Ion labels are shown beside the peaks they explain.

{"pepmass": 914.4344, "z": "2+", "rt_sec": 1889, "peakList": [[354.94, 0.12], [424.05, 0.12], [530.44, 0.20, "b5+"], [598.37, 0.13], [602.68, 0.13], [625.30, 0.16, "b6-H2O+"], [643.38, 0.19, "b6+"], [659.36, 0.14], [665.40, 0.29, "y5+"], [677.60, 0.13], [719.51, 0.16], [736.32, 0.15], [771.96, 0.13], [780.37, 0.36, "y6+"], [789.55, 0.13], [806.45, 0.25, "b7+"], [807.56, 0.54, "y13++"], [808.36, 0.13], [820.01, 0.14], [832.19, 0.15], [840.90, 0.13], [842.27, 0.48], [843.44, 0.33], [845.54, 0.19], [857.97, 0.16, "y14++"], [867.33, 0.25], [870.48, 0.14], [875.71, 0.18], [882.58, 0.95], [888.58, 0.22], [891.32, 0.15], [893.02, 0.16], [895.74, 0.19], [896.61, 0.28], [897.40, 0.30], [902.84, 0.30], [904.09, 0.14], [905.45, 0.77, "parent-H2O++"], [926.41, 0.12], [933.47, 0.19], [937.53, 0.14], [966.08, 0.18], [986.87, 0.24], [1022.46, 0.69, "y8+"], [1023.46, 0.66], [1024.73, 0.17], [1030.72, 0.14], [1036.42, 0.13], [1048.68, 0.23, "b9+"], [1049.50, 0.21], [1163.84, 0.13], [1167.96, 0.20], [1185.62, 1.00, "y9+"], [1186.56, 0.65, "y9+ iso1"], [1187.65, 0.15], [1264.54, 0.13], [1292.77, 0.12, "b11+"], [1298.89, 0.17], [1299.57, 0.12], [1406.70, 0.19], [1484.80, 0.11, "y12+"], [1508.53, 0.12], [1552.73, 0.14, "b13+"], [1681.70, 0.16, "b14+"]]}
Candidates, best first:
1) ITEGEIYIEDELM(ox)EK (confident)
Monoisotopic mass: 1826.8496 Da; Error: +2.6 ppm; Bonds covered: 11 of 14; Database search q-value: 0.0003; Stretches of unproven order: G4-E5, I8-E9, L12-M13

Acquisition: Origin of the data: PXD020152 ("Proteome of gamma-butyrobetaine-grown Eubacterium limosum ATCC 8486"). The sample is from Eubacterium limosum. Conditions of this sample: strain: ATCC 8486; genome: CP019962.1; material: cells; treatment: gamma-butyrobetaine as growth substrate; dose: 50 mM; medium: defined anaerobic low salt medium. Digested with trypsin. Spectrometer: Orbitrap Fusion. Fragments were measured at unit resolution, so match them within 0.5 m/z.